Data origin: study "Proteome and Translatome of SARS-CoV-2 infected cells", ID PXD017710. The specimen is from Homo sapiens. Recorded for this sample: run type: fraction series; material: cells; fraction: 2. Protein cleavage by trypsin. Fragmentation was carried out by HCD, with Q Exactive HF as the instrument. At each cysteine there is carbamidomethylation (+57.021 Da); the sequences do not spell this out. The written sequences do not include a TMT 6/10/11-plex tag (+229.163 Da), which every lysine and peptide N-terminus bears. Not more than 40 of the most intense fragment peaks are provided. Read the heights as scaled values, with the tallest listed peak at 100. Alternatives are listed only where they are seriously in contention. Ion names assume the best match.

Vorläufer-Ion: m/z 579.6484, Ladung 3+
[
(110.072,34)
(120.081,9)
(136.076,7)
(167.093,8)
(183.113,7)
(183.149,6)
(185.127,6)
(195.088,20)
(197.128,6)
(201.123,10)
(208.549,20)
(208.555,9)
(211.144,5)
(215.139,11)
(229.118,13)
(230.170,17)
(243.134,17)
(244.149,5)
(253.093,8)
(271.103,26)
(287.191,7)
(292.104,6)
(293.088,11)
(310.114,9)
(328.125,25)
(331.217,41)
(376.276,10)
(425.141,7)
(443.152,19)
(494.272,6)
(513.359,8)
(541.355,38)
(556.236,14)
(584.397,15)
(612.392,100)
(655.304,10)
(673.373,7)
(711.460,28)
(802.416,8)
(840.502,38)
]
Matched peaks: 271.10 is y2+ +HD; 328.13 is y3+ +G; 443.15 is y4+ +D; 556.24 is y5+ +L; 655.30 is y6+ +V; 331.22 is b1+ +T; 541.36 is b3+ +PL; 612.39 is b4+ +A; 711.46 is b5+ +V; 840.50 is b6+ +E; 253.09 is y2-H2O+; 310.11 is y3-H2O+; 425.14 is y4-H2O+; 513.36 is a3+; 584.40 is a4+; 167.09 is internal GH-CO; 183.15 is internal PL-CO; 185.13 is internal LA; 195.09 is internal GH; 201.12 is internal VE-CO; 211.14 is internal PL; 215.14 is internal EL-CO; 229.12 is internal VE; 243.13 is internal EL; 110.07 is imm(H); 230.17 is cleaved tag
Putative IDs:
1. TPLAVELEVLDGHD | confident, 99%
Chemical formula: C74[13C]4H126N17[15N]O26; Monoisotopic mass: 1735.9195 Da; Precursor error: +2.2 ppm; Bonds covered: 10 of 13; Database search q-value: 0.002; Measured neutral mass: 1735.923 Da; Cleavage: one end was not made by the enzyme; Order not shown by the fragments: P2-L3, L7-E8, H13-D14